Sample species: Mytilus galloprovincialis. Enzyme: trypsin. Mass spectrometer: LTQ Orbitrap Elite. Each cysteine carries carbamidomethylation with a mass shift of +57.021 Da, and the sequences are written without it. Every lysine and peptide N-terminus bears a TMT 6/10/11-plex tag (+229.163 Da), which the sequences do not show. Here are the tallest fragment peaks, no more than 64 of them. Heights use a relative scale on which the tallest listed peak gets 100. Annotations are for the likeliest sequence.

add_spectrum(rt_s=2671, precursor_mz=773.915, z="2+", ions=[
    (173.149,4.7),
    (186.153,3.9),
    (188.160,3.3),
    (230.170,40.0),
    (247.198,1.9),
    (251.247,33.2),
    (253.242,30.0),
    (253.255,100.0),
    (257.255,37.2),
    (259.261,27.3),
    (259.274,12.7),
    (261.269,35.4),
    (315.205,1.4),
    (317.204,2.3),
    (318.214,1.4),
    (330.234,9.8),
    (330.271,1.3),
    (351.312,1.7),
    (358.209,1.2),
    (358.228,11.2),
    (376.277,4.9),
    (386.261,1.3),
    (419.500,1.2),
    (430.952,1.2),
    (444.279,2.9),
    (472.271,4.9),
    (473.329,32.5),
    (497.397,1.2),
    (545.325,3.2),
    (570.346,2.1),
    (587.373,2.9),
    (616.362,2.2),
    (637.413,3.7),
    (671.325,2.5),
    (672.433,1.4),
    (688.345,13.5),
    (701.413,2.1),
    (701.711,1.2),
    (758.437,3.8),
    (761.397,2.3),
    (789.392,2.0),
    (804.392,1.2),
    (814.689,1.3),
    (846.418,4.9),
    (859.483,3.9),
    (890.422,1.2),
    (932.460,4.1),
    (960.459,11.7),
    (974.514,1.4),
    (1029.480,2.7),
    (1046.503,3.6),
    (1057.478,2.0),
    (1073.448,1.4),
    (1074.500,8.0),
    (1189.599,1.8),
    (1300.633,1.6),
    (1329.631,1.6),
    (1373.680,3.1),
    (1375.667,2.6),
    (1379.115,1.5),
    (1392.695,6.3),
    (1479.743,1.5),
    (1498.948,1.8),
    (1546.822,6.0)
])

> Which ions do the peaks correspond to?
230.170 [cleaved tag] | 330.234 [a(1)] | 358.228 [b(1)] | 376.277 [y(1)] | 444.279 [a(2)] | 472.271 [b(2)] | 473.329 [y(2)] | 545.325 [a(3)] | 570.346 [y(3)-NH3] | 587.373 [y(3)] | 671.325 [b(4)-NH3] | 688.345 [b(4)] | 701.413 [y(4)] | 758.437 [y(5)] | 761.397 [a(5)] | 789.392 [b(5)] | 846.418 [b(6)] | 859.483 [y(6)] | 932.460 [a(7)] | 960.459 [b(7)] | 974.514 [y(7)] | 1046.503 [a(8)] | 1057.478 [b(8)-NH3] | 1074.500 [b(8)] | 1189.599 [y(9)] | 1546.822 [precursor]

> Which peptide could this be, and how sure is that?
QNTDTGNNPK [near certain, 99%]

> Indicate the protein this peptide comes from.
Pre-mRNA-processing-splicing factor 8 (MGAL_10B064751, A0A8B6ECQ3), residues 2234 to 2243.